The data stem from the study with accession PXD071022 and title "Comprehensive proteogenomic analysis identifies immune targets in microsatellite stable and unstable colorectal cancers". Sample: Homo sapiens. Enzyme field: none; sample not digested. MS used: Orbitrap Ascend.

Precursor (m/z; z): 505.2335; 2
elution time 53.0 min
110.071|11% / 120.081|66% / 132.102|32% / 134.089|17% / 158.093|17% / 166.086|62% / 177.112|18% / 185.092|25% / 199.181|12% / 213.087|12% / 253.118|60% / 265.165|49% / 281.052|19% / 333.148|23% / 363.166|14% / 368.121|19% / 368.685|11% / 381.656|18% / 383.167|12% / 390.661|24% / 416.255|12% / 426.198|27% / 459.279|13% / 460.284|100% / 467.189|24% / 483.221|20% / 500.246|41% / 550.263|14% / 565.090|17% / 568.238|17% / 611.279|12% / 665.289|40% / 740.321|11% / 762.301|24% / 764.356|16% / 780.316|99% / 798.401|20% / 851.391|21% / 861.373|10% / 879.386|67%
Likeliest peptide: NATNVEQSF, 0.90
Mods: none
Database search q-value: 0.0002
Protein: Ras-related protein Rab-1A (RAB1A, P62820)
Protein positions: 157-165
Identified fragments: 166.086 (y1), 253.118 (y2), 500.246 (b5), 363.166 (y3-H2O), 383.167 (b4-H2O), 483.221 (b5-NH3), 611.279 (b6-H2O), 740.321 (b7-NH3), 158.093 (a2), 120.081 (imm. F)
Likely also present: DPTVHDDVL, charge 2, m/z 505.74; its peaks: 132.102 (y1), 213.087 (b2), 550.263 (b5), 665.289 (b6), 780.316 (b7), 798.401 (y7), 879.386 (b8)